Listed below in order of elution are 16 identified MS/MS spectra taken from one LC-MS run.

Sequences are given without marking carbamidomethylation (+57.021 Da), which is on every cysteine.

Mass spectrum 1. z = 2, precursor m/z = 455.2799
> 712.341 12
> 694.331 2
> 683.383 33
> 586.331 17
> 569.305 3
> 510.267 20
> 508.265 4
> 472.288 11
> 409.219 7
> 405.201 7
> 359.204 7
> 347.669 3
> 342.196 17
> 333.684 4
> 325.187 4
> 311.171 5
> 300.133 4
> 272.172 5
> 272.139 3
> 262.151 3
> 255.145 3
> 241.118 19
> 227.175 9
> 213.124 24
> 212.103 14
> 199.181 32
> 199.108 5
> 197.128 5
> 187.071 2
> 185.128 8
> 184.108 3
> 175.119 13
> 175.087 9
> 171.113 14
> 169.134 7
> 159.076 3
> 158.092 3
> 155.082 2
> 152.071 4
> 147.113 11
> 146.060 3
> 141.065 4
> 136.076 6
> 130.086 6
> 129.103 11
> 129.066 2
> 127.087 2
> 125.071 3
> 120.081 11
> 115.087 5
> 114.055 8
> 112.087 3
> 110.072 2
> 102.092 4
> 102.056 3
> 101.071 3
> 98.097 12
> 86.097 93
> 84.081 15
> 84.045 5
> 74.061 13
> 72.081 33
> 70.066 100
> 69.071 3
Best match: ILPNLSPR
Reliability: firm, 99%
Explained intensity: 52%
Protein: Avidin (LOC115491154, A0A674HBA6)
Peak assignments: 70.07 is immonium P, 86.10 is immonium L/I, 112.09 is immonium R-17, 158.09 is y1-17, 175.12 is y1, 184.11 is internal PN-28, 199.18 is a2, 212.10 is internal PN, 227.18 is b2, 255.15 is y2-17, 272.17 is y2, 325.19 is internal LPN, 333.68 is y6-17^2, 342.20 is y6^2, 359.20 is y3, 472.29 is y4, 569.31 is y5-17, 586.33 is y5, 683.38 is y6

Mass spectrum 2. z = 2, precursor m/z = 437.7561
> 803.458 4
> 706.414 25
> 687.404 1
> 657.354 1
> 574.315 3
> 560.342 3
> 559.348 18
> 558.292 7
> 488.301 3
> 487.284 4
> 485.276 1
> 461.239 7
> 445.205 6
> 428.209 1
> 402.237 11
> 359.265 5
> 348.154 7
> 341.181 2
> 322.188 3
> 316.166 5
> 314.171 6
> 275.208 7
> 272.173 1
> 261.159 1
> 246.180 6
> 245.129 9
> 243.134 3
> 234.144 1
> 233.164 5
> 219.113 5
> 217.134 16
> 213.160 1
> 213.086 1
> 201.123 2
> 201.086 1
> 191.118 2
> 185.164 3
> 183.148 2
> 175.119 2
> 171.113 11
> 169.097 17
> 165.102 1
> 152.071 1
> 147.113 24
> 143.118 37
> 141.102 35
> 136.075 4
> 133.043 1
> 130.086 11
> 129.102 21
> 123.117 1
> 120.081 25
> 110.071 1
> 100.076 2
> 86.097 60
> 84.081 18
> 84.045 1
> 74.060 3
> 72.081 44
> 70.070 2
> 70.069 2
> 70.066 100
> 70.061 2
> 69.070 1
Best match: APFAELVK
Reliability: firm, 99%
Explained intensity: 82%
Protein: Albumin (LOC751979, A0A674HGM4)
Peak assignments: 70.07 is immonium P, 72.08 is immonium V, 84.05 is immonium E-18, 84.08 is immonium K-17, 86.10 is immonium L/I, 120.08 is immonium F, 129.10 is y1-18, 130.09 is y1-17, 141.10 is a2, 147.11 is y1, 169.10 is b2, 185.16 is internal LV-28, 191.12 is internal FA-28, 201.09 is internal AE, 213.16 is internal LV, 217.13 is internal PF-28, 219.11 is internal FA, 243.13 is internal EL, 245.13 is internal PF, 246.18 is y2, 314.17 is internal AEL, 316.17 is b3, 348.15 is internal FAE, 359.27 is y3, 402.24 is y7^2, 445.21 is internal PFAE, 461.24 is internal FAEL, 558.29 is internal PFAEL, 559.35 is y5, 706.41 is y6, 803.46 is y7

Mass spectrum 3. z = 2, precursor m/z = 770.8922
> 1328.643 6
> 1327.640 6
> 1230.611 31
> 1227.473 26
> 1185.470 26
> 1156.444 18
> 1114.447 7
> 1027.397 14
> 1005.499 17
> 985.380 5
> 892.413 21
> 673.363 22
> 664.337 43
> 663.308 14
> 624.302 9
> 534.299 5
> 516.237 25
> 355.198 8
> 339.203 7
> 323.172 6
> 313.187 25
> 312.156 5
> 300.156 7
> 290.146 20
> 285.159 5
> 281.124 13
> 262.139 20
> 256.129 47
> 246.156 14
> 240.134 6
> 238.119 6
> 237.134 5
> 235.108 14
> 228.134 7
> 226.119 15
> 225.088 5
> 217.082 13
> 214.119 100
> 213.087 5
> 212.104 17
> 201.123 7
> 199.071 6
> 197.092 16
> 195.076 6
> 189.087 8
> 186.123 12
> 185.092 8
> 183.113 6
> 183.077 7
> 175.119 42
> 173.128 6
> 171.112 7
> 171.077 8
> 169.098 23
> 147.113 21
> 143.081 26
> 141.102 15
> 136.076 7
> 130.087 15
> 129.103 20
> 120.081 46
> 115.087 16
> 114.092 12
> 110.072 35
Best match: AAAPPQITQFPEDR
Reliability: firm, 99%
Explained intensity: 47%
Protein: Myosin light chain kinase, smooth muscle (MYLK, H0Z1F4)
Peak assignments: 115.09 is a2, 120.08 is immonium F, 141.10 is internal AP-28, 143.08 is b2, 169.10 is internal AP, 175.12 is y1, 186.12 is a3, 214.12 is b3, 226.12 is internal PQ, 240.13 is internal AAP, 290.15 is y2, 323.17 is internal PPQ, 339.20 is internal PQI, 516.24 is y4, 663.31 is y5, 664.34 is y11^2, 892.41 is y7, 1005.50 is y8, 1230.61 is y10

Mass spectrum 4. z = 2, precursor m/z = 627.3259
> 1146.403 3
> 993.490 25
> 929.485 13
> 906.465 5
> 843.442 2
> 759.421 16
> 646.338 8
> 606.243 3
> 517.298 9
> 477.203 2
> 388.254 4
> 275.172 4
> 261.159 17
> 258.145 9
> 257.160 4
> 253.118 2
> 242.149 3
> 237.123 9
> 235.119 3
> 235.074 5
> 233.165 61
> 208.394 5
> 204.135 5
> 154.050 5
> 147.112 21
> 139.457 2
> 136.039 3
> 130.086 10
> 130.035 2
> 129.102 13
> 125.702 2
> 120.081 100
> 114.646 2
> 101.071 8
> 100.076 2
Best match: FLSM(ox)LEELQK
Reliability: firm, 99%
Explained intensity: 87%
Peak assignments: 101.07 is immonium Q, 120.08 is immonium F, 129.10 is y1-18, 130.09 is y1-17, 147.11 is y1, 233.17 is a2, 235.07 is internal SM(ox), 242.15 is internal LQ, 257.16 is y2-18, 258.15 is y2-17, 261.16 is b2, 275.17 is y2, 388.25 is y3, 477.20 is internal SM(ox)LE, 517.30 is y4, 646.34 is y5, 759.42 is y6, 906.47 is y7, 929.49 is y8-64, 993.49 is y8

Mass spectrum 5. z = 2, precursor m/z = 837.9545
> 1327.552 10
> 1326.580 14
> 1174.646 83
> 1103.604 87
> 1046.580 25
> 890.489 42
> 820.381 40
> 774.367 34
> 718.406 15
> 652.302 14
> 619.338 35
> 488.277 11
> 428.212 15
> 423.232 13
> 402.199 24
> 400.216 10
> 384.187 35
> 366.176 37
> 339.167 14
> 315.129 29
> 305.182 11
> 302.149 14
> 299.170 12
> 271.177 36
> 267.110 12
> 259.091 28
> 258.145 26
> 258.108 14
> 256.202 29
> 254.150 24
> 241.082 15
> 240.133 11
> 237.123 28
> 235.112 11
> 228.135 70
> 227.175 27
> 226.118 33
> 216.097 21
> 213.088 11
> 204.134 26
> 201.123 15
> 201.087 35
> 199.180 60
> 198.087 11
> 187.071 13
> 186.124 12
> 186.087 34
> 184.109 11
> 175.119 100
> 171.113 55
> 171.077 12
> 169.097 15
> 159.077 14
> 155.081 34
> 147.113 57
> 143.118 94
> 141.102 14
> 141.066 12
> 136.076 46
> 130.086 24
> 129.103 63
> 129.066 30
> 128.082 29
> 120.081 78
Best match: GSVSAVAGGVTAVGSAVASK
Reliability: good, 90%
Explained intensity: 38%
Protein: Transmembrane protein 263 (TMEM263, A0A674HCW8)
Peak assignments: 129.10 is y1-18, 130.09 is y1-17, 147.11 is y1, 186.09 is internal AGG, 198.09 is internal GSA-18, 216.10 is internal GSA, 226.12 is b3-18, 228.14 is internal VAG, 240.13 is internal VSA-18, 258.15 is internal VSA, 299.17 is internal AVAG, 305.18 is y3, 384.19 is b5-18, 402.20 is b5, 619.34 is y7, 718.41 is y8, 890.49 is y10, 1046.58 is y12, 1103.60 is y13, 1174.65 is y14

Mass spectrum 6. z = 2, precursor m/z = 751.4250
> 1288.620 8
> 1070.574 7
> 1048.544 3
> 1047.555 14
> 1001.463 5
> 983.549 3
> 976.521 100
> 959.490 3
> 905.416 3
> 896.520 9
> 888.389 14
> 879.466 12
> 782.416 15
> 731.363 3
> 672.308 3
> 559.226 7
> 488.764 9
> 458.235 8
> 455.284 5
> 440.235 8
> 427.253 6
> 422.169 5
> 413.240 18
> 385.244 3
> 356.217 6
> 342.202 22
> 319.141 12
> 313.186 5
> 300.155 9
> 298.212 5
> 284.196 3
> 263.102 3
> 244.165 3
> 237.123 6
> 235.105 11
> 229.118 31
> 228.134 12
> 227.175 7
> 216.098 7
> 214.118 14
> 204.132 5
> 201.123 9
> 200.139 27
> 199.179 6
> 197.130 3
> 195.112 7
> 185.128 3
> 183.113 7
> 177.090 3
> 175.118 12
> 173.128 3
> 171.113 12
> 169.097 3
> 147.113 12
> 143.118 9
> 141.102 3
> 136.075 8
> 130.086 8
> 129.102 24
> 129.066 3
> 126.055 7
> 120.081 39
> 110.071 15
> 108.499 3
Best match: VEILAPPPGAVPGER
Reliability: firm, 99%
Explained intensity: 42%
Protein: Aminoacyl tRNA synthetase complex interacting multifunctional protein 1 (AIMP1, H0Z0E7)
Peak assignments: 175.12 is y1, 201.12 is a2, 228.13 is internal GAV, 229.12 is b2, 298.21 is internal ILA, 342.20 is b3, 356.22 is internal EIL, 427.25 is internal EILA, 440.24 is y9^2, 455.28 is b4, 458.24 is y4, 488.76 is y10^2, 782.42 is y8, 879.47 is y9, 959.49 is y10-17, 976.52 is y10, 1047.56 is y11

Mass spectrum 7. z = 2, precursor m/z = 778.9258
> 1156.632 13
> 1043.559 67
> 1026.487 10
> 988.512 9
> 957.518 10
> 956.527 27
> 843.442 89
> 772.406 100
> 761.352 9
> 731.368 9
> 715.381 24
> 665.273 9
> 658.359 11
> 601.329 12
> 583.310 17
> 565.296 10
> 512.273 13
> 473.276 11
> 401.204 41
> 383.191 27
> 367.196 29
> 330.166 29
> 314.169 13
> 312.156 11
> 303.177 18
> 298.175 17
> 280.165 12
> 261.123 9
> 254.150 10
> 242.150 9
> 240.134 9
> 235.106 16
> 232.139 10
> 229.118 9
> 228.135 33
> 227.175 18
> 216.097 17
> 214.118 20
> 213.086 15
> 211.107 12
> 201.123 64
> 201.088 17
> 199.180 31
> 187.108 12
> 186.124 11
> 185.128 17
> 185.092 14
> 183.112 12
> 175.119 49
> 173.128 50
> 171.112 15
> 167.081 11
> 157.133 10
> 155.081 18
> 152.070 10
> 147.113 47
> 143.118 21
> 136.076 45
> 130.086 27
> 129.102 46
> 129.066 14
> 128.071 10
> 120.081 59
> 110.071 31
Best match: SLEALSLAGGGGAAVAGR
Reliability: firm, 99%
Explained intensity: 56%
Protein: BLOC-1 related complex subunit 6 (A0A674HLM4)
Peak assignments: 129.07 is internal AG, 143.12 is internal AV-28, 157.13 is internal AL-28, 171.11 is internal AV, 173.13 is a2, 175.12 is y1, 183.11 is b2-18, 185.13 is internal AL, 201.09 is internal EA, 201.12 is b2, 228.14 is internal VAG, 232.14 is y2, 242.15 is internal LAG, 303.18 is y3, 312.16 is b3-18, 314.17 is internal LEA, 330.17 is b3, 383.19 is b4-18, 401.20 is b4, 473.28 is y5, 583.31 is b6-18, 658.36 is y8, 715.38 is y9, 772.41 is y10, 843.44 is y11, 956.53 is y12, 1043.56 is y13, 1156.63 is y14

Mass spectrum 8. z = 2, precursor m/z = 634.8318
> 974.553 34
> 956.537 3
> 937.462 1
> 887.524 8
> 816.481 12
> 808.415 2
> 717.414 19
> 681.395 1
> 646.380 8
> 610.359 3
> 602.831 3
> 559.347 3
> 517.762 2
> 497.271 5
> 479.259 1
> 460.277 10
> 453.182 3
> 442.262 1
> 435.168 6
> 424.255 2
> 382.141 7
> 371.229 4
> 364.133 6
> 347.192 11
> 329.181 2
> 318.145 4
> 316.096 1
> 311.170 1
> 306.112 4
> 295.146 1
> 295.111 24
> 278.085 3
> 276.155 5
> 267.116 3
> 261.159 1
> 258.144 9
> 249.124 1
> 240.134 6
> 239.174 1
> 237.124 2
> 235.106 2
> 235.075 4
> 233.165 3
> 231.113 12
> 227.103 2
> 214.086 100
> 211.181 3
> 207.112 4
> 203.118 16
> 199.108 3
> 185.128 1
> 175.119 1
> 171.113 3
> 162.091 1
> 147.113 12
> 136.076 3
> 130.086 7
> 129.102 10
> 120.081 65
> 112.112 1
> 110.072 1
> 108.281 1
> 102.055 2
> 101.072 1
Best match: FM(ox)SAVASVLAEK
Reliability: firm, 99%
Explained intensity: 63%
Protein: Hemoglobin alpha, subunit D (HBAD, B5FXM1)
Peak assignments: 102.06 is immonium E, 120.08 is immonium F, 129.10 is y1-18, 130.09 is y1-17, 147.11 is y1, 171.11 is internal AV, 185.13 is internal LA, 231.11 is b2-64, 235.08 is internal M(ox)S, 258.14 is y2-18, 267.12 is a2, 276.16 is y2, 295.11 is b2, 306.11 is internal M(ox)SA, 318.15 is b3-64, 329.18 is y3-18, 347.19 is y3, 364.13 is b3-18, 371.23 is internal ASVL, 382.14 is b3, 435.17 is b4-18, 442.26 is y4-18, 453.18 is b4, 460.28 is y4, 479.26 is y10-17^2, 559.35 is y5, 602.83 is parent-64^2, 646.38 is y6, 717.41 is y7, 816.48 is y8, 887.52 is y9, 956.54 is y10-18, 974.55 is y10

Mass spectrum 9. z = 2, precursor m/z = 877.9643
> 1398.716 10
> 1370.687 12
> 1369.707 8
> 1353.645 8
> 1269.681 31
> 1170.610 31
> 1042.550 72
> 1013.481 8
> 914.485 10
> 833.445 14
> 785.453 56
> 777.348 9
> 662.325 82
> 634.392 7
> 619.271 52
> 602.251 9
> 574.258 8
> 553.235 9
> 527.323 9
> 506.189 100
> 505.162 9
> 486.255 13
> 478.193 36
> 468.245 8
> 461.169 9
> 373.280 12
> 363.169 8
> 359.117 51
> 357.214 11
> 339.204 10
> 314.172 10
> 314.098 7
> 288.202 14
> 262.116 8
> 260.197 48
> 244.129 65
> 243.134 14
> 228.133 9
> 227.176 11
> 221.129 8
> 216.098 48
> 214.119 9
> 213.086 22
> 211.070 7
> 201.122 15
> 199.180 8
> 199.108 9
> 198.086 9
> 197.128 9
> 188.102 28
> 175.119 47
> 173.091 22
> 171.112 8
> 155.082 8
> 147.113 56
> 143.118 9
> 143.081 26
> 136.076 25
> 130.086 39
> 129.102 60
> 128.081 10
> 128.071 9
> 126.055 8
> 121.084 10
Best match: TAALEVQGAEPTLGELR
Reliability: firm, 99%
Explained intensity: 30%
Protein: F-box only protein 7 (FBXO7, H0ZKX5)
Peak assignments: 155.08 is b2-18, 173.09 is b2, 175.12 is y1, 244.13 is b3, 288.20 is y2, 314.17 is internal ALE, 339.20 is b4-18, 357.21 is b4, 468.25 is b5-18, 486.26 is b5, 785.45 is y7, 914.49 is y8, 1042.55 is y10, 1170.61 is y11, 1269.68 is y12, 1398.72 is y13

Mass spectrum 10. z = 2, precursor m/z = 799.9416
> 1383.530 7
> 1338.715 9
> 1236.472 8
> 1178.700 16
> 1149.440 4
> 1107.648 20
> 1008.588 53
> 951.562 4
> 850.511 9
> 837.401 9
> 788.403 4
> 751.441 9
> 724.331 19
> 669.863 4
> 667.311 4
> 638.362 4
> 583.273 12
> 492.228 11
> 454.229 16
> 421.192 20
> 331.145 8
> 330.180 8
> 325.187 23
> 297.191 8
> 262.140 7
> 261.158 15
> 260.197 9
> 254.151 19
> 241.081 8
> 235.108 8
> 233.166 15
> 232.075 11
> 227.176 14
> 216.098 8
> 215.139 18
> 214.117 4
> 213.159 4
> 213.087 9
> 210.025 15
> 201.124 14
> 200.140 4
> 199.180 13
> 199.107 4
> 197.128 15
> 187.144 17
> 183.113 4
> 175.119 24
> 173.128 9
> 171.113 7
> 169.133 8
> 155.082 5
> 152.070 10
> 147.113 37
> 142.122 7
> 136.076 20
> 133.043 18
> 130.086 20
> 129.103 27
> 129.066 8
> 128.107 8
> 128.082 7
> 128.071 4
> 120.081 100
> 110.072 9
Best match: FLCAVGTVLTAKYR
Reliability: firm, 99%
Explained intensity: 42%
Protein: Hemoglobin alpha, subunit A (HBAA, B5G3P7)
Peak assignments: 120.08 is immonium F, 133.04 is immonium C(cam), 136.08 is immonium Y, 175.12 is y1, 233.17 is a2, 261.16 is b2, 331.15 is internal CAV, 421.19 is b3, 492.23 is b4, 638.36 is y5, 669.86 is y12^2, 751.44 is y6, 850.51 is y7, 951.56 is y8, 1008.59 is y9, 1107.65 is y10, 1178.70 is y11, 1338.72 is y12

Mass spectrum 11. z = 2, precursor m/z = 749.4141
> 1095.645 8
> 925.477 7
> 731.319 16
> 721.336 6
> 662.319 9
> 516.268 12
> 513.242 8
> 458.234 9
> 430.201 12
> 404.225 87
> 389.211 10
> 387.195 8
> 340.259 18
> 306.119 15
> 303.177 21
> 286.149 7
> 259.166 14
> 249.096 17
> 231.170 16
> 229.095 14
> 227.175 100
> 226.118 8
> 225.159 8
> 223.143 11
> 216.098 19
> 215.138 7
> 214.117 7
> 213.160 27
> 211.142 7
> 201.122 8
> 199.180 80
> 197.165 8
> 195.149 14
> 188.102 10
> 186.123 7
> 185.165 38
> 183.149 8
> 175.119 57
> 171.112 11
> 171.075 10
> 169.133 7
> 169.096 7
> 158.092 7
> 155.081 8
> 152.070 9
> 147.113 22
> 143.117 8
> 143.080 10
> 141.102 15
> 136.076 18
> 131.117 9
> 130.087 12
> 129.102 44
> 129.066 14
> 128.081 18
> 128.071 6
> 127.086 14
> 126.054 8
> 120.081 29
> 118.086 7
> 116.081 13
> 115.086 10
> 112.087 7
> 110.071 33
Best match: (pyro)-QHGPPNIVVAIAGNK
Reliability: good, 90%
Explained intensity: 15%
Protein: RAB22A, member RAS onco family (RAB22A, A0A674HRY6)
Peak assignments: 110.07 is immonium H, 129.10 is y1-18, 130.09 is y1-17, 147.11 is y1, 249.10 is b2, 306.12 is b3, 389.21 is y4, 925.48 is b9, 1095.65 is y11

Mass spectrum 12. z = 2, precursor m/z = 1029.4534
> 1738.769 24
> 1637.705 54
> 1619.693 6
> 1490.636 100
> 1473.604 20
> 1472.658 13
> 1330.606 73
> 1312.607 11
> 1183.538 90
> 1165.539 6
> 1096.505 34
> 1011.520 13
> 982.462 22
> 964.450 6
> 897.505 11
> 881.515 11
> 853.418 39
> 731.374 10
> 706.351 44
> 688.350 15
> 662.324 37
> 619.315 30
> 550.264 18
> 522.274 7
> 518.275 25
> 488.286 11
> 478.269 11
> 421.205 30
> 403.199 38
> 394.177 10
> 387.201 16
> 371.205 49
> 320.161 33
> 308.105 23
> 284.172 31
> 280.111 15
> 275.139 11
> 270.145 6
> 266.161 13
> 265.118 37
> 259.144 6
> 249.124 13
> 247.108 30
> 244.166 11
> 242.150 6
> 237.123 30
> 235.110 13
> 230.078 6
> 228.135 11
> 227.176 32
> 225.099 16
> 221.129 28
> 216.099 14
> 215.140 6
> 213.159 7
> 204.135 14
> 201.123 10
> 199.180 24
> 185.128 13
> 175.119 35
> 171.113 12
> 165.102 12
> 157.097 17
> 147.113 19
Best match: GVYTFCFSNEFSTFSHK
Reliability: firm, 99%
Explained intensity: 72%
Peak assignments: 147.11 is y1, 157.10 is b2, 221.13 is internal TF-28, 225.10 is internal SH, 235.11 is internal FS, 237.12 is internal YT-28, 247.11 is internal YT-18, 249.12 is internal TF, 265.12 is internal YT, 266.16 is y2-18, 280.11 is internal FC-28, 284.17 is y2, 308.11 is internal FC, 320.16 is b3, 371.21 is y3, 403.20 is b4-18, 421.21 is b4, 518.28 is y4, 550.26 is b5-18, 619.32 is y5, 706.35 is y6, 853.42 is y7, 964.45 is y8-18, 982.46 is y8, 1096.51 is y9, 1165.54 is y10-18, 1183.54 is y10, 1312.61 is y11-18, 1330.61 is y11, 1473.60 is y12-17, 1490.64 is y12, 1619.69 is y13-18, 1637.71 is y13, 1738.77 is y14

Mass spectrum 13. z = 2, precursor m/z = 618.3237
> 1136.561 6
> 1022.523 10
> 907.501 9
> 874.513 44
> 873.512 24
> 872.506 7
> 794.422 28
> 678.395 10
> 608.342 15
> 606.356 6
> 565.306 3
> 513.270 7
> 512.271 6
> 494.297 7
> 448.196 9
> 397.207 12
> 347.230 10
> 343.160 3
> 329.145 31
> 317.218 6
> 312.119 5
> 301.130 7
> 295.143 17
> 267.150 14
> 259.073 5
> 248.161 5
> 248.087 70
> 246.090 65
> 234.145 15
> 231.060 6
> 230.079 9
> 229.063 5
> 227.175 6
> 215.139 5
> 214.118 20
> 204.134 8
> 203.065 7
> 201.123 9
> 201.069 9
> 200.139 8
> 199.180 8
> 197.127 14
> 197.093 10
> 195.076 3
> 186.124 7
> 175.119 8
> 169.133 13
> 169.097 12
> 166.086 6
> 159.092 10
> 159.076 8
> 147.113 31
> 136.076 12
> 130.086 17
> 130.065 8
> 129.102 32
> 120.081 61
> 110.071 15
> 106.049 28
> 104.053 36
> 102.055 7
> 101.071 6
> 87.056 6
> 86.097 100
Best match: VNDIWNFLSK
Reliability: firm, 99%
Explained intensity: 44%
Protein: Ovotransferrin (TF, H0Z885)
Peak assignments: 86.10 is immonium L/I, 87.06 is immonium N, 120.08 is immonium F, 129.10 is y1-18, 130.09 is y1-17, 147.11 is y1, 159.09 is immonium W, 186.12 is a2, 197.09 is b2-17, 214.12 is b2, 234.15 is y2, 312.12 is b3-17, 329.15 is b3, 343.16 is internal NDI, 347.23 is y3, 448.20 is internal WNF, 494.30 is y4, 608.34 is y5, 794.42 is y6, 907.50 is y7, 1022.52 is y8, 1136.56 is y9

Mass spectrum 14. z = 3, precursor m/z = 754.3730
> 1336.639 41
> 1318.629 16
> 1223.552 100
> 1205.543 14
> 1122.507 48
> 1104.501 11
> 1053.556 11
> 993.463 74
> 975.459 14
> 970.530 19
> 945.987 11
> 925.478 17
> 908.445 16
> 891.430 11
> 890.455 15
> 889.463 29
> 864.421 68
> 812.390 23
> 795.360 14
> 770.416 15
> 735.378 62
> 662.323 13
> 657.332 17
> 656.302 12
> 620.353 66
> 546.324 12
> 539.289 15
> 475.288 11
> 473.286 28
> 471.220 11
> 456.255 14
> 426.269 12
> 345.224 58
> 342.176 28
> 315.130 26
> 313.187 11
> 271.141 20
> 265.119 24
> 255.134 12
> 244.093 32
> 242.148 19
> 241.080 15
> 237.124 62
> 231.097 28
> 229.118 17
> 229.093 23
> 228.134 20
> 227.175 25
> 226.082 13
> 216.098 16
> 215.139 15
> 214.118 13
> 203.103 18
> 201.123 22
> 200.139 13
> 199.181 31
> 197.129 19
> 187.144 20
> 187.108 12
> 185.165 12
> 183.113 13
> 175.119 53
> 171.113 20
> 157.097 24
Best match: GVNEALNNLLTEEEDFQGLR
Reliability: firm, 99%
Explained intensity: 73%
Protein: Clathrin heavy chain (CLTCL1, A0A674GN64)
Peak assignments: 157.10 is b2, 171.11 is internal GL, 175.12 is y1, 187.14 is internal LT-28, 197.13 is internal LT-18, 199.18 is internal LL-28, 200.14 is internal LN-28, 203.10 is internal TE-28, 214.12 is internal VN, 215.14 is internal LT, 216.10 is internal NE-28, 226.08 is internal NE-18, 227.18 is internal LL, 228.13 is internal LN, 229.09 is internal NN, 231.10 is internal TE, 244.09 is internal NE, 271.14 is b3, 315.13 is internal NEA, 342.18 is internal LNN, 345.22 is y3, 456.26 is y4-17, 471.22 is b5, 473.29 is y4, 620.35 is y5, 735.38 is y6, 795.36 is b8-17, 812.39 is b8, 864.42 is y7, 908.45 is b9-17, 925.48 is b9, 975.46 is y8-18, 993.46 is y8, 1104.50 is y9-18, 1122.51 is y9, 1205.54 is y10-18, 1223.55 is y10, 1318.63 is y11-18, 1336.64 is y11

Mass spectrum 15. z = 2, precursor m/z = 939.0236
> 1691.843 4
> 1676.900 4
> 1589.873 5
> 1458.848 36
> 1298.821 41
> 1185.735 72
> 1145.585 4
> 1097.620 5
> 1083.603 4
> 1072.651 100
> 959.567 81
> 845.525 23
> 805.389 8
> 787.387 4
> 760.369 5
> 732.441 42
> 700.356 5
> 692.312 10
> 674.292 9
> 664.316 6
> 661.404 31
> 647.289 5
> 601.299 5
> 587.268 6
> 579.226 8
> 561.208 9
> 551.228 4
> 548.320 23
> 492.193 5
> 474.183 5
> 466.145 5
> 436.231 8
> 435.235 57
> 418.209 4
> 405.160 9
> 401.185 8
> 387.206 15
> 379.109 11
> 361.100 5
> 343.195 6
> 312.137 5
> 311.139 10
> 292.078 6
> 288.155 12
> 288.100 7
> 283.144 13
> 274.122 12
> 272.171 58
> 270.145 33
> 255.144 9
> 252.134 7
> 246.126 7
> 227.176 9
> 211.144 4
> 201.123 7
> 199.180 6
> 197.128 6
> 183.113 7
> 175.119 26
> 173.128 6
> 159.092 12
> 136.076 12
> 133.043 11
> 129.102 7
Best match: LSSMCLLLNLALLYPR
Reliability: firm, 99%
Explained intensity: 84%
Protein: CDP-diacylglycerol--inositol 3-phosphatidyltransferase (A0A674HQV7)
Peak assignments: 133.04 is immonium C(cam), 136.08 is immonium Y, 173.13 is a2, 175.12 is y1, 183.11 is b2-18, 199.18 is internal LL-28, 201.12 is b2, 227.18 is internal LL, 246.13 is internal CL-28, 255.14 is y2-17, 270.15 is b3-18, 272.17 is y2, 274.12 is internal CL, 288.16 is b3, 292.08 is internal MC, 361.10 is internal SMC-18, 379.11 is internal SMC, 387.21 is internal CLL, 401.19 is b4-18, 405.16 is internal MCL, 418.21 is y3-17, 435.24 is y3, 466.15 is internal SSMC, 492.19 is internal SMCL, 548.32 is y4, 551.23 is a5, 579.23 is b5, 661.40 is y5, 664.32 is a6, 692.31 is b6, 732.44 is y6, 787.39 is b7-18, 805.39 is b7, 845.53 is y7, 959.57 is y8, 1072.65 is y9, 1185.74 is y10, 1298.82 is y11, 1458.85 is y12

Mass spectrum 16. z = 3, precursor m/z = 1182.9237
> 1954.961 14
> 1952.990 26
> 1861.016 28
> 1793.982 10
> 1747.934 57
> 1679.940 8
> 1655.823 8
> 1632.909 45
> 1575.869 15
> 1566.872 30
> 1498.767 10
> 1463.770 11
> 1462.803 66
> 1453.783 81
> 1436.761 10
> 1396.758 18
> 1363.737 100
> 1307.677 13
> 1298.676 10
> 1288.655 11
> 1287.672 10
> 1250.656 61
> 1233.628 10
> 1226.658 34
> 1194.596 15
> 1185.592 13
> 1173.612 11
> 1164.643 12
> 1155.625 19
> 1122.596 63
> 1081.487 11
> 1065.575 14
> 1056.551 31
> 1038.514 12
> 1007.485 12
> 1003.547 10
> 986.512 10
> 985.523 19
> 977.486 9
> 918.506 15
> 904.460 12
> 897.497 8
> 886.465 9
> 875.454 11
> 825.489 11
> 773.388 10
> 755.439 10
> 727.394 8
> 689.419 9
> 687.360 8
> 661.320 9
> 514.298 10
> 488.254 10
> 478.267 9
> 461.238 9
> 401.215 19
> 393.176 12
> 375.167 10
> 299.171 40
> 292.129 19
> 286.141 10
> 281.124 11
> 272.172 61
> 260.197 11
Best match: LDMNSDGQLDFQEFLNLIGGIAVACHDSLILK
Reliability: good, 90%
Explained intensity: 26%
Protein: Protein S100 (S100A11, A0A674G793)
Peak assignments: 260.20 is y2, 299.17 is internal GQL, 727.39 is y14^2, 825.49 is y7, 897.50 is y17^2, 985.52 is y8, 1056.55 is y9, 1155.63 is y10, 1226.66 is y11, 1396.76 is y13, 1436.76 is y14-17, 1453.78 is y14, 1566.87 is y15, 1679.94 is y16, 1793.98 is y17

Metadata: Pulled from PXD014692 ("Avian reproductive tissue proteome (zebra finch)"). Sample origin: Taeniopygia guttata. Conditions of this sample: run type: fraction series; extract: RIPA buffer protein extract, SDS-PAGE in-gel tryptic digest. Digestion of the proteins employed trypsin. Instrument used: Q Exactive. Fragmentation used: HCD.